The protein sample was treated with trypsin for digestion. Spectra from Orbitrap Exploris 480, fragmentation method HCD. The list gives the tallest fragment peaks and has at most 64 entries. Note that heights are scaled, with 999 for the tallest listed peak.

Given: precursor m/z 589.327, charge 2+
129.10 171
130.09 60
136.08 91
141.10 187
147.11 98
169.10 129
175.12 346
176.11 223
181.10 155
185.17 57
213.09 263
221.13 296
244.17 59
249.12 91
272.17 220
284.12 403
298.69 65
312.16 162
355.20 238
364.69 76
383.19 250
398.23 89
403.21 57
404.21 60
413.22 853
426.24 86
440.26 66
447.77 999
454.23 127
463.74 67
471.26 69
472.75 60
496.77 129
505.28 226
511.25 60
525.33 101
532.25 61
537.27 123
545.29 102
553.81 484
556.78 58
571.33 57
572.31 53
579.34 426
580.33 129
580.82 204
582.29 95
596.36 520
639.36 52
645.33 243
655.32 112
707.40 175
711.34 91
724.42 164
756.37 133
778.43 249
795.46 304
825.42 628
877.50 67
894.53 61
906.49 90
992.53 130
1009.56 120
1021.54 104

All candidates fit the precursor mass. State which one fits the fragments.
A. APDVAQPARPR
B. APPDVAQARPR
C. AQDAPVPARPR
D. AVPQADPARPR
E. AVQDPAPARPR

A. b and y ions matched: 18 for A, 7 for B, 7 for C, 7 for D and 8 for E.

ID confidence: confident, 99%
Ion assignments: 141.10 is a2, 169.10 is b2, 175.12 is y1, 213.09 is PD internal, 272.17 is y2, 284.12 is b3, 298.69 is y5^2+, 312.16 is PDV internal, 355.20 is a4, 383.19 is b4, 398.23 is y7^2+, 426.24 is a5, 447.77 is y8^2+, 454.23 is b5, 496.77 is y9-NH3^2+, 505.28 is y9^2+, 511.25 is PDVAQ internal, 545.29 is y10-NH3^2+, 553.81 is y10^2+, 579.34 is y5-NH3, 580.82 is parent-NH3^2+, 582.29 is b6, 596.36 is y5, 707.40 is y6-NH3, 724.42 is y6, 778.43 is y7-NH3, 795.46 is y7, 877.50 is y8-NH3, 894.53 is y8, 906.49 is b9, 992.53 is y9-NH3, 1009.56 is y9